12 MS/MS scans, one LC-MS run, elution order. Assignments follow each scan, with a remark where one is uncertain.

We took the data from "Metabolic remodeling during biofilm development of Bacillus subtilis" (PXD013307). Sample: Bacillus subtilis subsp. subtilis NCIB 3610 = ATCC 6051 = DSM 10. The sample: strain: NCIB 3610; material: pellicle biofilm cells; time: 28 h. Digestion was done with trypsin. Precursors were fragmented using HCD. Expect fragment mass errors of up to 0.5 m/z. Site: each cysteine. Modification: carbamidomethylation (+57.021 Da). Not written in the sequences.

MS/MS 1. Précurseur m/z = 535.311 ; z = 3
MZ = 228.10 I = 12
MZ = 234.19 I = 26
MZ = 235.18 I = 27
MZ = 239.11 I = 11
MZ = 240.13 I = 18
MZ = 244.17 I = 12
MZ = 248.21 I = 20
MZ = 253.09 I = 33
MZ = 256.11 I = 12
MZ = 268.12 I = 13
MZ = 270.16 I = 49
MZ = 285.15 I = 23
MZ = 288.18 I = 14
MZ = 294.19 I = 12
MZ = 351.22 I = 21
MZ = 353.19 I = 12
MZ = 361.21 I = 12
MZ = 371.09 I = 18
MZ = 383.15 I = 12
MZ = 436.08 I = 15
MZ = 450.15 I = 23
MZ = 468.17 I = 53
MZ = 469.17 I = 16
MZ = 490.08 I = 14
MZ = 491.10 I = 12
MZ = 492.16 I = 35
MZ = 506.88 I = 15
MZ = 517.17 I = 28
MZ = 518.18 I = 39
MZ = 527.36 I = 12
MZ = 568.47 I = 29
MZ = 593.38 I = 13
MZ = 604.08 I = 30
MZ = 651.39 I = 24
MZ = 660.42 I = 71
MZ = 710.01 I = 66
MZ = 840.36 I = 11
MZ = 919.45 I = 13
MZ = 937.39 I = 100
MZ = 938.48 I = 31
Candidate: GQVLAK(+70.04)PGTITPHSK
Certainty: fairly high, 85%
Close rivals: anything else, very low, 15%
Assignments: y2 = 234.19 | y3 = 371.09 | y4 = 468.17 | y8 = 840.36 | y9 = 937.39 | y10^2 = 568.47 | y11^2 = 604.08 | y12^2 = 660.42 | y13^2 = 710.01 | b10^2 = 518.18 | y4-H2O = 450.15 | y9-H2O = 919.45 | y12-H2O^2 = 651.39 | b3-NH3 = 268.12 | b3 or y5^2 = 285.15 | b7^2 or y7-H2O^2 = 383.15 | y9 isotope = 938.48

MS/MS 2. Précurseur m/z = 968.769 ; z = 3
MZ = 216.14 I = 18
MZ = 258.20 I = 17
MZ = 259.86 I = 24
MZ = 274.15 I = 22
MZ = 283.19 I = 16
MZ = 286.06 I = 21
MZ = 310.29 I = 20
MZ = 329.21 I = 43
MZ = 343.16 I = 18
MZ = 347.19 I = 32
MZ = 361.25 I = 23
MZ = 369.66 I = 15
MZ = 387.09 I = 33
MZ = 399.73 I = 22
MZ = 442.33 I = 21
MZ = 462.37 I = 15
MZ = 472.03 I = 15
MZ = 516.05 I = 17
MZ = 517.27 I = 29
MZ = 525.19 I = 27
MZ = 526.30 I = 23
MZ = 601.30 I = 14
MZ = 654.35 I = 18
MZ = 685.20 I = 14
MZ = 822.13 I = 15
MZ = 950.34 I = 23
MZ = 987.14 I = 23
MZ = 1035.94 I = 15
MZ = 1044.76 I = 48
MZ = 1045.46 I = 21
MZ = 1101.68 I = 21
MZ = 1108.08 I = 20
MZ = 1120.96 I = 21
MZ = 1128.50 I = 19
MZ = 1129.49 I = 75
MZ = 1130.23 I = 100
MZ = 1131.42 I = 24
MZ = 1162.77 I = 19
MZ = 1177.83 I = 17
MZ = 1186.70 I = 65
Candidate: SVSSGDLGIDTDEDQKQSEEEESKYK at M+1
Certainty: medium, 75%
Close rivals: SVSSGDLGIDTDEDQKQ(+0.98)SEEEESKYK, very low, 5%; SVSSGDLGIDTDEDQ(+0.98)KQSEEEESKYK, very low, 5%
Assignments for the leading candidate: y2 = 310.29 | y4 = 525.19 | y5 = 654.35 | y9 = 1128.50 | y16^2 = 987.14 | y17^2 = 1044.76 | y19^2 = 1129.49 | b3 = 274.15 | b4 = 361.25 | b4-H2O = 343.16

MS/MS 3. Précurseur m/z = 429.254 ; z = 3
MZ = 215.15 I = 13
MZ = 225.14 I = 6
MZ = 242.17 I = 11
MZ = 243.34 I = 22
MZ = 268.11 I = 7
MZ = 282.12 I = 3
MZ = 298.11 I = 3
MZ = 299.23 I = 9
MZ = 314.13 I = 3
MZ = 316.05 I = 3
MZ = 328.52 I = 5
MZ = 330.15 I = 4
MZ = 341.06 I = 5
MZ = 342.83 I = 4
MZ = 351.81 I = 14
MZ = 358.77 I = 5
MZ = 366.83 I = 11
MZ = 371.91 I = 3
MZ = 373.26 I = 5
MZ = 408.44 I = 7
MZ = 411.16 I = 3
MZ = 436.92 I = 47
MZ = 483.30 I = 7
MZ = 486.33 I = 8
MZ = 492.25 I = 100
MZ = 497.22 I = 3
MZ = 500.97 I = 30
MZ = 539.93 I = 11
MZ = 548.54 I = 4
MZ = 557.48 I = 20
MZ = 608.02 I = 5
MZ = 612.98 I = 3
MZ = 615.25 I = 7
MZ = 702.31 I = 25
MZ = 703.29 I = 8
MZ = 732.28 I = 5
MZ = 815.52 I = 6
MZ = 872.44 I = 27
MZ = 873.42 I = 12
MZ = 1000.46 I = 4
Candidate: ATLQGLSELK(+70.04)R
Certainty: medium, 70%
Close rivals: anything else, very low, 30%
Assignments: y2 = 373.26 | y3 = 486.33 | y4 = 615.25 | y5 = 702.31 | y5^2 = 351.81 | y6 = 815.52 | y6^2 = 408.44 | y7 = 872.44 | y7^2 = 436.92 | y8 = 1000.46 | y8^2 = 500.97 | y9^2 = 557.48 | y10^2 = 608.02 | b3-H2O = 268.11 | y8-H2O^2 or y8-NH3^2 = 492.25 | y5 isotope = 703.29 | y7 isotope = 873.42

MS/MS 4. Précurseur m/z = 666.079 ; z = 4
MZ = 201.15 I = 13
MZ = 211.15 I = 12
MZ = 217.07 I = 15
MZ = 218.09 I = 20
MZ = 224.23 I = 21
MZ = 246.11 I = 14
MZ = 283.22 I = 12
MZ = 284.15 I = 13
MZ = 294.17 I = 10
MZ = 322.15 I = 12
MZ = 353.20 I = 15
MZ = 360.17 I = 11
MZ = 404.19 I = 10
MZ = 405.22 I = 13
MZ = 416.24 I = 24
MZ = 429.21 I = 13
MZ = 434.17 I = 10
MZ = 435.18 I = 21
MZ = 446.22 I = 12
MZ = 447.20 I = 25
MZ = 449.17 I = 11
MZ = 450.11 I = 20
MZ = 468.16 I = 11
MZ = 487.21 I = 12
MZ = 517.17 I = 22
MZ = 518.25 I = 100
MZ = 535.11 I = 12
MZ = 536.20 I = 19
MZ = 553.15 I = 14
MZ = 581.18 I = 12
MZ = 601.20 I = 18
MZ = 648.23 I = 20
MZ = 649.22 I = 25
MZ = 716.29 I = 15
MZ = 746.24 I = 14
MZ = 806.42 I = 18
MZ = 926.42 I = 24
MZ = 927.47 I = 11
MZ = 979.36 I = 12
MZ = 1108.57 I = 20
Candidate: NMTSIHVIDCIGQHEPIN(+0.98)NAGIAR
Certainty: medium, 65%
Close rivals: NMTSIHVIDCIGQHEPINN(+0.98)AGIAR, very low, 20%; anything else, very low, 15%
Assignments for the leading candidate: y2 = 246.11 | y4 = 416.24 | y5 = 487.21 | y6 = 601.20 | y7 = 716.29 | y9 = 926.42 | y14^2 = 746.24 | b4 = 434.17 | b8^2 = 449.17 | y9 isotope = 927.47

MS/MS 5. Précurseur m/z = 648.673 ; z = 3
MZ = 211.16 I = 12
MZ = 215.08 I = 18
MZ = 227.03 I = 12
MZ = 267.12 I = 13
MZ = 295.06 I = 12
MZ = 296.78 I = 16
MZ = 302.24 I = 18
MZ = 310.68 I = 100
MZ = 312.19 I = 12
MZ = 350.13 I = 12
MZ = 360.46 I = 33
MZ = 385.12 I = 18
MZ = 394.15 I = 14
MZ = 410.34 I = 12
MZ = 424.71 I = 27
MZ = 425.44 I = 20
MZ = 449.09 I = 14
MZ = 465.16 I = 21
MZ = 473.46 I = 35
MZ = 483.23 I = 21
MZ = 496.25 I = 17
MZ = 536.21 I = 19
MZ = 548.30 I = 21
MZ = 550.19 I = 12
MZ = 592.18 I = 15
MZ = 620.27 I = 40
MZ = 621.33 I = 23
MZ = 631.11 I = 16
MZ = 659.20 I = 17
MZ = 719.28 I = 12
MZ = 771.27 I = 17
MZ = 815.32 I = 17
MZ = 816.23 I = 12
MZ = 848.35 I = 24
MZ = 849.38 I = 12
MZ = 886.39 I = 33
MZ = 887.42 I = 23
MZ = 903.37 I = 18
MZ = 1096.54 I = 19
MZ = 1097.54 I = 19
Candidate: KDGS(-18.01)LHVEPIAGVYWYK
Certainty: medium, 70%
Close rivals: KD(-18.01)GSLHVEPIAGVYWYK, very low, 15%; anything else, very low, 15%
Assignments for the leading candidate: y3 = 496.25 | y4 = 659.20 | y6 = 815.32 | y7 = 886.39 | y9 = 1096.54 | b5 = 483.23 | b6 = 620.27 | b6^2 = 310.68 | b7 = 719.28 | b7^2 = 360.46 | b8 = 848.35 | b8^2 = 424.71 | b9^2 = 473.46 | b2-NH3 = 227.03 | b5-H2O = 465.16 | y6 isotope = 816.23 | b8 isotope = 849.38 | y7 isotope = 887.42

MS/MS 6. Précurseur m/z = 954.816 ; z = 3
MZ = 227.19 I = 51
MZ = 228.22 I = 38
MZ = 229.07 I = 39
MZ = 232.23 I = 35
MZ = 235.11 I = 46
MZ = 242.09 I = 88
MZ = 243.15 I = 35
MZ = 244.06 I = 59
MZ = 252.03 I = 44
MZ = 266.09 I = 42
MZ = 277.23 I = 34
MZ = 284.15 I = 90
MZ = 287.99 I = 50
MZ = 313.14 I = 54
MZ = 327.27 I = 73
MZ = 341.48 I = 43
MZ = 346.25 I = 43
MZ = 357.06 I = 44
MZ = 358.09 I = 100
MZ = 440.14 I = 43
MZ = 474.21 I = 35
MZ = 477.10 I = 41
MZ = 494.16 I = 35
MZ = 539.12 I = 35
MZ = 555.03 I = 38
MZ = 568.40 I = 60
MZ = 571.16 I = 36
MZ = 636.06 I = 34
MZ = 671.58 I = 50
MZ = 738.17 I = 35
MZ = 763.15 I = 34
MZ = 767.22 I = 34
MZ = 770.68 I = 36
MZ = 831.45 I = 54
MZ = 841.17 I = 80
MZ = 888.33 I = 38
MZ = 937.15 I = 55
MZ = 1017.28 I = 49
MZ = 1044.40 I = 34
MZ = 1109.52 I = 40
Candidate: M(+15.99)QSQKPWLAEYPNDIPHELPLPNK at M+1
Certainty: low, 40%
Close rivals: M(+15.99)Q(+0.98)SQKPWLAEYPNDIPHELPLPNK, very low, 5%; anything else, low, 55%
Assignments for the leading candidate: y3 = 358.09 | y5 = 568.40 | y9 = 1044.40 | y15^2 = 888.33

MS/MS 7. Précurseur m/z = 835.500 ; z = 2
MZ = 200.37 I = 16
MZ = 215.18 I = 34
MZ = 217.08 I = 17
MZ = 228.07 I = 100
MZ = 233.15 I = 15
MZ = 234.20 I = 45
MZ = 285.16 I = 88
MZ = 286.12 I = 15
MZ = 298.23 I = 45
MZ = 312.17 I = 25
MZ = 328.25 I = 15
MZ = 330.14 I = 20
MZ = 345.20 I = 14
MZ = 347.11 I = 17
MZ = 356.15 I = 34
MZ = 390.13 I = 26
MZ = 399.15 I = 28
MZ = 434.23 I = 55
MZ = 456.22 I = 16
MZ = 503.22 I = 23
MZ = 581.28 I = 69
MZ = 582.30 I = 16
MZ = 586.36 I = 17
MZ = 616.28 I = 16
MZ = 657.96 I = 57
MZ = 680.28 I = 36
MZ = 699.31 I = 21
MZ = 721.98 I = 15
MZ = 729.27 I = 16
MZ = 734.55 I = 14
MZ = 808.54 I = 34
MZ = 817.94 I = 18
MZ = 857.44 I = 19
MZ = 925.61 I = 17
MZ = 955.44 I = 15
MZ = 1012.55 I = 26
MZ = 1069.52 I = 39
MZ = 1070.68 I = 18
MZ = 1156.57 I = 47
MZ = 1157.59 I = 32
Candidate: NLGAPYELLLQIK(+70.04)K
Certainty: low, 45%
Close rivals: NLGAPYELLLQIKK(+70.04), low, 40%
Assignments for the leading candidate: y2 = 345.20 | y4 = 586.36 | y5 = 699.31 | y7 = 925.61 | y10^2 = 657.96 | y12^2 = 721.98 | b2 = 228.07 | b3 = 285.16 | b4 = 356.15 | b6 = 616.28 | a4 or y2-NH3 = 328.25

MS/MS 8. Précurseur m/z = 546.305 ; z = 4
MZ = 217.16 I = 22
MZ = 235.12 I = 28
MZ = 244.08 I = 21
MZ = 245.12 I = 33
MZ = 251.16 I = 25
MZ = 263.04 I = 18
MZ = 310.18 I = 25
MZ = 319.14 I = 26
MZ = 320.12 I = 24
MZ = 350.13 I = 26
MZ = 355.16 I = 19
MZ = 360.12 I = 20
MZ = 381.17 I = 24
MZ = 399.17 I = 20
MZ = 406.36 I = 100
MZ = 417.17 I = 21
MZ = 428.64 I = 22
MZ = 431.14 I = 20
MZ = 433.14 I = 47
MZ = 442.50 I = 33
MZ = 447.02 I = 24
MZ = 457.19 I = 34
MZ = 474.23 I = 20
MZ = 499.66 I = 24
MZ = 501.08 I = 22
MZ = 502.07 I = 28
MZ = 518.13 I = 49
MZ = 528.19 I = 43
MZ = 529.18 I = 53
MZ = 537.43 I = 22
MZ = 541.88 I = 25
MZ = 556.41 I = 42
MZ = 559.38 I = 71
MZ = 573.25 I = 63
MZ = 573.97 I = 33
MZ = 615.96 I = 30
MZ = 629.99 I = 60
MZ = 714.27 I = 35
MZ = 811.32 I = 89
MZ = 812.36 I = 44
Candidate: FDGITYK(+70.04)LHLIPSGIFYK
Certainty: medium, 80%
Close rivals: anything else, very low, 20%
Assignments: y2 = 310.18 | y3 = 457.19 | y6 = 714.27 | y7 = 811.32 | y7^2 = 406.36 | b2 = 263.04 | b4 = 433.14 | b4^2 = 217.16 | b9^2 = 573.25 | b10^2 = 629.99 | a2 = 235.12 | prec-H2O^4 = 541.88 | y7 isotope = 812.36

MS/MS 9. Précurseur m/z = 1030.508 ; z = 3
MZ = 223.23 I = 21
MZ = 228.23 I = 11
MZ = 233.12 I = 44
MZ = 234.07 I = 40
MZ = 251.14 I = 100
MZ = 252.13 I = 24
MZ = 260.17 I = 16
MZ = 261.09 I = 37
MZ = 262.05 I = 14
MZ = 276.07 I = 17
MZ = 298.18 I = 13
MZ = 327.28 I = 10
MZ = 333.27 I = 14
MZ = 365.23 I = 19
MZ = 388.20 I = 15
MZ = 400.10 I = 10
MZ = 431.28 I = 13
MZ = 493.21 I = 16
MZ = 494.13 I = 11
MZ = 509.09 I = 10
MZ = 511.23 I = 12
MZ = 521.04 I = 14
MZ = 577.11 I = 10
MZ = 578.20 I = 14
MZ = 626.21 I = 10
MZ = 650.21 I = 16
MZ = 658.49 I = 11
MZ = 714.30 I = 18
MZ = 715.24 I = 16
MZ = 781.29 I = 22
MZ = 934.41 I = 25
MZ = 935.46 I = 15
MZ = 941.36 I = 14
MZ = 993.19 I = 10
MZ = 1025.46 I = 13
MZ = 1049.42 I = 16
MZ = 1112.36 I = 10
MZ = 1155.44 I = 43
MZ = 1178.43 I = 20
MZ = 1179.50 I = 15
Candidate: LHNGVEMPWFGLGVFKVEN(+0.98)GNEATESVK
Certainty: medium, 80%
Close rivals: LHNGVEMPWFGLGVFKVENGN(+0.98)EATESVK, very low, 10%
Assignments for the leading candidate: y3 = 333.27 | y9 = 934.41 | y10 = 1049.42 | y11 = 1178.43 | y21^2 = 1155.44 | b2 = 251.14 | b3 = 365.23 | b5^2 = 261.09 | b6 = 650.21 | b7 = 781.29 | b2-H2O = 233.12 | a5 = 493.21 | y9 isotope = 935.46 | y11 isotope = 1179.50

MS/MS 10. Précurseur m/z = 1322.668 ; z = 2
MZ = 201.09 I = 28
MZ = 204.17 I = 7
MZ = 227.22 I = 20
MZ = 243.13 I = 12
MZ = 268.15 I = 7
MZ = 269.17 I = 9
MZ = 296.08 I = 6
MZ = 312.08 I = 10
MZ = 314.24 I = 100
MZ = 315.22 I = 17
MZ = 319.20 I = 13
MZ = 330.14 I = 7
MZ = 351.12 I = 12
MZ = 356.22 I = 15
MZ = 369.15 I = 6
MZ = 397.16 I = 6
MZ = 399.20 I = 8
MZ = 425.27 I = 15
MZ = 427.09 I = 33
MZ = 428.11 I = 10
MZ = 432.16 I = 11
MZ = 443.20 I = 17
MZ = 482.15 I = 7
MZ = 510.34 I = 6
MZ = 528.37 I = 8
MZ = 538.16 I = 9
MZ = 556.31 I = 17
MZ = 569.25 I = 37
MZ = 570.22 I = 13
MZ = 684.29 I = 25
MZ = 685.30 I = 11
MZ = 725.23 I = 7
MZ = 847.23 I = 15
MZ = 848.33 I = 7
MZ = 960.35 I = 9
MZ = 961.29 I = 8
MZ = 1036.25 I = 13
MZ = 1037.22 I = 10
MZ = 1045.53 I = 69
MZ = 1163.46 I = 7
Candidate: SIIIEPGITLNEMASDIYN(+0.98)HIDGK
Certainty: fairly high, 95%
Close rivals: none
Assignments: y2 = 204.17 | y3 = 319.20 | y4 = 432.16 | y5 = 569.25 | y6 = 684.29 | y7 = 847.23 | y8 = 960.35 | b2 = 201.09 | b3 = 314.24 | b4 = 427.09 | b5 = 556.31 | b21^2 = 1163.46 | b3-H2O = 296.08 | b5-H2O = 538.16 | a4 = 399.20 | a5 = 528.37 | b4 isotope = 428.11 | y5 isotope = 570.22 | y6 isotope = 685.30 | y7 isotope = 848.33

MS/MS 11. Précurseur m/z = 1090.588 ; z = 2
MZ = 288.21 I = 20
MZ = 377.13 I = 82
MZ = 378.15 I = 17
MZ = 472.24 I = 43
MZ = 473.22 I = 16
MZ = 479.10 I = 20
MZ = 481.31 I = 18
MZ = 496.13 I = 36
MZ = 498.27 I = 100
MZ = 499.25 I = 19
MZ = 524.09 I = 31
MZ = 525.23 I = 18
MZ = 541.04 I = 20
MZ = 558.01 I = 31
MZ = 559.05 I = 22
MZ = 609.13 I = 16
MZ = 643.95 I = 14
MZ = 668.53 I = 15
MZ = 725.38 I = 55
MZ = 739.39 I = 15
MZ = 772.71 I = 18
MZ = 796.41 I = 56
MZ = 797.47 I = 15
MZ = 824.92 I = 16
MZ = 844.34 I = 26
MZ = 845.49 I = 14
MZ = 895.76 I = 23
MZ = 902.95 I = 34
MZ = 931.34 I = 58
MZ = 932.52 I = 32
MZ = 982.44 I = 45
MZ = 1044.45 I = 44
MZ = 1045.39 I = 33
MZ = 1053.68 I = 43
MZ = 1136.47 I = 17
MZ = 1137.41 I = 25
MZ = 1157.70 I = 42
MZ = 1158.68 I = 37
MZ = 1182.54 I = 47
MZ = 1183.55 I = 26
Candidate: FNDFITSK(+70.04)LLSGAEDALLR
Certainty: low, 60%
Close rivals: anything else, low, 40%
Assignments: y2 = 288.21 | y4 = 472.24 | y8 = 844.34 | y9 = 931.34 | y10 = 1044.45 | y11 = 1157.70 | y16^2 = 902.95 | b3 = 377.13 | b4 = 524.09 | b9 = 1136.47 | a4 = 496.13 | a5 = 609.13 | b3 isotope = 378.15 | y4 isotope = 473.22 | y8 isotope = 845.49 | y9 isotope = 932.52 | y10 isotope = 1045.39 | y11 isotope = 1158.68

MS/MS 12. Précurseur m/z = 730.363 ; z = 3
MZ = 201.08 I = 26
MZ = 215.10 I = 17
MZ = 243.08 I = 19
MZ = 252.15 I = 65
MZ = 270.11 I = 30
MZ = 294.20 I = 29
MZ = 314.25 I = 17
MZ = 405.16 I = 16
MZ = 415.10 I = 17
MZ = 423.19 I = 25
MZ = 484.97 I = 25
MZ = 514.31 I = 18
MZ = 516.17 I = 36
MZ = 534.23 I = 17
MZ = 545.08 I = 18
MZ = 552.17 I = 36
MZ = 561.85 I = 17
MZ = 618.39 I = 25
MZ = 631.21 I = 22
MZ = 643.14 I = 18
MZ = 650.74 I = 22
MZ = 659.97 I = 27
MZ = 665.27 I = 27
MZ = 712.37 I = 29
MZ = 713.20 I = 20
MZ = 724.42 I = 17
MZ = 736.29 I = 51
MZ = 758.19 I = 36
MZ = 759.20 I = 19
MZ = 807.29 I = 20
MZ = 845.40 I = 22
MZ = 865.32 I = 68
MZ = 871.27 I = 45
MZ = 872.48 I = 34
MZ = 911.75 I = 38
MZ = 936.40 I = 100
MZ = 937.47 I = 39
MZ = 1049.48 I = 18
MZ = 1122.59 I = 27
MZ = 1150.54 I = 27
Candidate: M(+15.99)EN(-17.03)GIVDLPATLAEALEEFK
Certainty: medium, 70%
Close rivals: anything else, very low, 30%
Assignments: y2 = 294.20 | y3 = 423.19 | y4 = 552.17 | y5 = 665.27 | y6 = 736.29 | y7 = 865.32 | y8 = 936.40 | y9 = 1049.48 | y10 = 1150.54 | y12^2 = 659.97 | b6 = 643.14 | b7 = 758.19 | b8 = 871.27 | y3-H2O = 405.16 | y4-H2O = 534.23 | y12-H2O^2 = 650.74 | b11-H2O^2 = 561.85 | b12-H2O^2 = 618.39 | a5 = 516.17 | prec-H2O^3 = 724.42 | b7 isotope = 759.20 | y8 isotope = 937.47